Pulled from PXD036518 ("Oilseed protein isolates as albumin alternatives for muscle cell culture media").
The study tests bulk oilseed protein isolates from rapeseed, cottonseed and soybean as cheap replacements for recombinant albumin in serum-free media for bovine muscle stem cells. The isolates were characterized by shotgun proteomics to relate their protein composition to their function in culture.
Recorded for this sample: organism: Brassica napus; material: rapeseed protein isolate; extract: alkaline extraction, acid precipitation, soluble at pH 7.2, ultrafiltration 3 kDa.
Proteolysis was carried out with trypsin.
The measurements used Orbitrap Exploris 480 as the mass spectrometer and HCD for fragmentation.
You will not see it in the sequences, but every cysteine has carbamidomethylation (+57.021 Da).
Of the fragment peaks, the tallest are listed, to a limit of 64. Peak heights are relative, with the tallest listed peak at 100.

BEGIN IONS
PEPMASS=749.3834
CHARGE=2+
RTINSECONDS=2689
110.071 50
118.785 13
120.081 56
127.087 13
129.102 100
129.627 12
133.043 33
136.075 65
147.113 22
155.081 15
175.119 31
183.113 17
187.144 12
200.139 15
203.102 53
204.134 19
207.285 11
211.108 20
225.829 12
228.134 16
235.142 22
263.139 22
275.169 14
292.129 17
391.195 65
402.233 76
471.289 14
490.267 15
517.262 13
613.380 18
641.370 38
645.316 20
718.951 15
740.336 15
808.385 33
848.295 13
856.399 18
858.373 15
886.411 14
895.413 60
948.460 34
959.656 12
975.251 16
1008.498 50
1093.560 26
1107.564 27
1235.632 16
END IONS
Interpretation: VYQVISYGADPTGK - 99%
PTMs: none | Calculated mass: 1496.7511 Da | Error: +0.8 ppm | Matched intensity: 52% | Bond coverage: 10 of 13 | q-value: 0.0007 | Precursor neutral mass: 1496.752 Da | Order not fixed by the main ion series: V1-Y2, G8-A9, P11-T12
Peak annotations: 129.102 is y1-H2O, 136.075 is immonium Y, 147.113 is y1, 200.139 is internal QV-CO, 204.134 is y2, 228.134 is internal QV, 235.142 is a2, 263.139 is b2, 292.129 is internal YQ, 391.195 is b3, 402.233 is y4, 490.267 is b4, 517.262 is y5, 645.316 is y7, 808.385 is y8, 895.413 is y9, 1008.498 is y10, 1107.564 is y11, 1235.632 is y12